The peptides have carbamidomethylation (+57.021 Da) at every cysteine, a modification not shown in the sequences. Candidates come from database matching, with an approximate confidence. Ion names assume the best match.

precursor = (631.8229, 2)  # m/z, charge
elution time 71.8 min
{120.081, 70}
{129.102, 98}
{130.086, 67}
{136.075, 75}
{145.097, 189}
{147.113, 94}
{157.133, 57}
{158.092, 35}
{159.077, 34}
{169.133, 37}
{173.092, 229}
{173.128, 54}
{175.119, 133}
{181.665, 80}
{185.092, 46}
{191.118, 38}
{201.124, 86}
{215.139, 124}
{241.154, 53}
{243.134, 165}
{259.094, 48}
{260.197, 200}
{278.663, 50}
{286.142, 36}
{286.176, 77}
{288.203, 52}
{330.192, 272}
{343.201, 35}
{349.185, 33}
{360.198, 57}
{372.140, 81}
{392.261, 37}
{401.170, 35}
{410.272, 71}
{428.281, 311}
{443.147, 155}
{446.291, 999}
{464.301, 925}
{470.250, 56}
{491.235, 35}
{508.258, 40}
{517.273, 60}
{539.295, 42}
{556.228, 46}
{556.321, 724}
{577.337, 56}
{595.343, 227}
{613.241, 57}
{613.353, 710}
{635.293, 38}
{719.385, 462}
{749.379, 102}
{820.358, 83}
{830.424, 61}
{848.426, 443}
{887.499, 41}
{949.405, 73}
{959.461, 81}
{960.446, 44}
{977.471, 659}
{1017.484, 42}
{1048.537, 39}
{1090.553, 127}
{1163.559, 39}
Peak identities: y1 = 175.119 | y3 = 360.198 | y5 = 556.321 | y5++ = 278.663 | y6 = 719.385 | y7 = 848.426 | y8 = 977.471 | y9 = 1090.553 | b2 = 173.092 | b3 = 286.176 | y1-NH3 = 158.092 | y5-NH3 = 539.295 | y8-H2O = 959.461 | y8-NH3 = 960.446 | a2 = 145.097 | imm(Y) = 136.075
Putative peptide: TAIEEYPVQGR
ID confidence: 99%
Mods: none; Explained intensity: 36%; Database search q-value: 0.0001; Observed mass: 1261.631 Da; Residues whose order the peaks leave open: T1-A2, P7-V8, Q9-G10

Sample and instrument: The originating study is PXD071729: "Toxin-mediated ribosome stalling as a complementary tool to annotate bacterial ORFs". The analysed material came from Mycobacterium tuberculosis H37Rv. For digestion, trypsin was used. Instrument = Orbitrap Eclipse.